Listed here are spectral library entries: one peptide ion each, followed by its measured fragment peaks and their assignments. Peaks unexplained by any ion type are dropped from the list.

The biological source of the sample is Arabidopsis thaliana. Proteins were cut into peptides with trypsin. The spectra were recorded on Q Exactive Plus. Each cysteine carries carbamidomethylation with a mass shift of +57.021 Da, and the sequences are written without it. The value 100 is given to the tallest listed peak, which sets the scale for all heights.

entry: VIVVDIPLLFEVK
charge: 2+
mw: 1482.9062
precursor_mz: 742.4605
mz: [102.06,120.08,129.10,130.09,147.11,171.15,183.15,185.16,199.14,199.18,211.14,213.16,227.17,246.18,312.23,314.17,324.23,328.18,357.21,522.29,526.32,600.34,635.38,699.40,845.51,958.59,1073.64,1172.67,1271.76]
int: [4,37,12,3,8,18,7,80,8,11,9,100,8,3,35,21,7,3,3,10,9,4,6,9,58,11,24,28,16]
assignment: ["immonium E","immonium F","y1-H2O","y1-NH3","y1","int(VV-CO)","int(IP-CO)","a2","int(VV)","int(LL-CO)","int(IP)","b2","int(LL)","y2","b3","int(VVD)","int(IPL)","int(VDI)","y3-H2O","y4","b5","int(PLLFE)","y5","int(PLLFEV)","y7","y8","y9","y10","y11"]
Chance of being right: 99%

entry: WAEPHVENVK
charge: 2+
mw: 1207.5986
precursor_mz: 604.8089
mz: [102.06,110.07,129.10,130.09,147.11,159.09,230.13,258.12,387.17,411.72,467.24,489.27,588.33,596.29,725.39,822.44,1022.51]
int: [11,22,100,27,54,51,20,42,11,14,10,11,9,12,9,43,8]
assignment: ["immonium E","immonium H","y1-H2O","y1-NH3","y1","immonium W","a2","b2","b3","y7^2+","y8-H2O^2+","y4","y5","precursor-NH3^2+","y6","y7","y9"]
Chance of being right: 99%

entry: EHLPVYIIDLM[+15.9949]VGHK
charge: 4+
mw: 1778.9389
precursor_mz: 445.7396
mz: [110.07,129.10,130.09,136.07,147.11,169.13,195.09,197.13,199.18,201.12,227.17,229.12,249.10,249.16,266.16,267.11,277.15,284.17,341.19,342.20,350.69,362.18,380.19,408.20,440.26,464.75,477.24,521.29,523.29,558.29,576.31,587.29,700.38,711.38,739.37,815.41,928.49]
int: [6,6,4,100,7,3,4,3,21,15,4,8,11,28,4,21,8,4,8,5,3,13,45,3,7,7,5,3,4,3,17,6,8,3,7,21,10]
assignment: ["immonium H","y1-H2O","y1-NH3","immonium Y","y1","int(PV-CO)","int(GH)","int(PV)","int(II-CO)","int(ID-CO)","int(II)","int(ID)","b2-H2O","int(YI-CO)","y2-H2O","b2","int(YI)","y2","y3","int(IID)","y6^2+","b3-H2O","b3","y7^2+","y4","y8^2+","b4","y9^2+","y5-CH4SO","b5-H2O","b5","y5","y6","b12-H2O^2+","b6","y7","y8"]
Chance of being right: 90%

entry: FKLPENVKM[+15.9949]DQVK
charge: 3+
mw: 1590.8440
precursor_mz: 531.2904
mz: [102.06,104.05,120.08,129.10,130.09,147.11,246.18,259.14,276.17,341.14,371.24,374.24,389.26,440.21,570.31,602.30,626.85,636.30,658.84,747.38,764.40]
int: [3,2,28,100,8,16,6,4,15,4,4,3,8,3,6,14,6,3,10,11,4]
assignment: ["immonium E","immonium M","immonium F","y1-H2O","y1-NH3","y1","y2","b2-NH3","b2","int(PEN)","b3-H2O","y3","b3","int(PENV)","y10-CH4SO^2+","y10^2+","y11-CH4SO^2+","y5","y11^2+","y6-NH3","y6"]
Chance of being right: 99%